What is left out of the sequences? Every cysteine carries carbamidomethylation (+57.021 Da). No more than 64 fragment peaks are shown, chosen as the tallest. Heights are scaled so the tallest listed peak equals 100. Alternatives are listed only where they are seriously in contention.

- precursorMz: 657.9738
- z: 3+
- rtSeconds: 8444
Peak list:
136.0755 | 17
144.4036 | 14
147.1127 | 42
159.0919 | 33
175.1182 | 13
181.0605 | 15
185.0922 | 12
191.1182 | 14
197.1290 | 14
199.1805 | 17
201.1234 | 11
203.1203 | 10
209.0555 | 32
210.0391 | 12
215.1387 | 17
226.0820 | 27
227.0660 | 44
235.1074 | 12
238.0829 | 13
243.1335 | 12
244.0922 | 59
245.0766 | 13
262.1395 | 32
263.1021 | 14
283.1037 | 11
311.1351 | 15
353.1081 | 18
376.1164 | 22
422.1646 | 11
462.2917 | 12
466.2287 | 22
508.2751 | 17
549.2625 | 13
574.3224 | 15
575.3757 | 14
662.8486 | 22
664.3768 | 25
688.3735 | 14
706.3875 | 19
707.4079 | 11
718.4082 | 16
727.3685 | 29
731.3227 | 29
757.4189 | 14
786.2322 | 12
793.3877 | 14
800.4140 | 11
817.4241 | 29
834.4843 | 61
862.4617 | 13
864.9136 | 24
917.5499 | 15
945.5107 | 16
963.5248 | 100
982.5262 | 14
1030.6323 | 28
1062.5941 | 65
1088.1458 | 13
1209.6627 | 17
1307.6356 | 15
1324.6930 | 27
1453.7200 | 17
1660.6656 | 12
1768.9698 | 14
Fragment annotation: y8+ = 963.5248; y9+ = 1062.5941; y7+ = 834.4843; b2+ = 244.0922; b2-NH3+ = 227.0660; y1+ = 147.1127; y2+ = 262.1395; y12++ = 727.3685; y11+ = 1324.6930; b2-H2O+ = 226.0820; y5+ = 664.3768; y15++ = 864.9136; y11++ = 662.8486; int. MED = 376.1164; y10+ = 1209.6627; y12+ = 1453.7200; y4+ = 508.2751; y8-H2O+ = 945.5107; int. DF = 263.1021; int. ED = 245.0766; int. DF-CO = 235.1074; b3-H2O+ = 283.1037
ID: DQGSMEDFVEGLRVFDK (secure, 99%)
Mass error: -2.4 ppm | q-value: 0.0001 | From protein: EF-hand domain-containing protein (zgc:153867, A0A671X442) | Position in protein: 140-156 | Taxon: Sparus aurata | Residues whose order the peaks leave open: D1-Q2, G3-M5, G11-L12, V14-F15

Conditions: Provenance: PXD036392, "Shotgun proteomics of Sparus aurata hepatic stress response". The sample was obtained from Sparus aurata. Experimental condition: material: liver; trial: overcrowding; time: 54 days. The proteins were cleaved with trypsin. The data come from Q Exactive.